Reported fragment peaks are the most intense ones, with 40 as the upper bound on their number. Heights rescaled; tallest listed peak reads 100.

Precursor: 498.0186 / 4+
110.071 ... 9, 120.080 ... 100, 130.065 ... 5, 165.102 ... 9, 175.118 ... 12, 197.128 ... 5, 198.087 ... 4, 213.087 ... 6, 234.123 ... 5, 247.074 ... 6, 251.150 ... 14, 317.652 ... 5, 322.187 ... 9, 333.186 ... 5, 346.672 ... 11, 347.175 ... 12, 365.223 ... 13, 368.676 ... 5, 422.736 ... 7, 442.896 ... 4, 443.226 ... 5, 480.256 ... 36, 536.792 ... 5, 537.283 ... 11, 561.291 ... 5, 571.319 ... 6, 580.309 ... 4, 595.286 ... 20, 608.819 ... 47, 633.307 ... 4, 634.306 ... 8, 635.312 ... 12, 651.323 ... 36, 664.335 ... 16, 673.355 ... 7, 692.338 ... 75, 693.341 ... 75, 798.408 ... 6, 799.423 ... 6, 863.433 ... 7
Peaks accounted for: {"y1 +R": 175.118, "y8": 798.408, "b3^2 +QHE": 198.087, "b10-H2O^2": 536.792, "b10-NH3^2": 537.283, "immonium H": 110.071}
Proposed peptide: QHEATLLLSPTSSAHIAGR, probability 0.60
Neutral mass: 1988.045 Da
Probably mixed in: LHATNNFPDFTGR [z=3] - b2 251.150, b3 322.187, y3 333.186, y4 480.256, y5 595.286, b6 651.323, y6 692.338

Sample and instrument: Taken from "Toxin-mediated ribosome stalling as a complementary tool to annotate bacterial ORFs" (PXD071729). Taxon: Mycobacterium tuberculosis H37Rv. Proteins were cut into peptides with trypsin. Data were collected on Orbitrap Eclipse.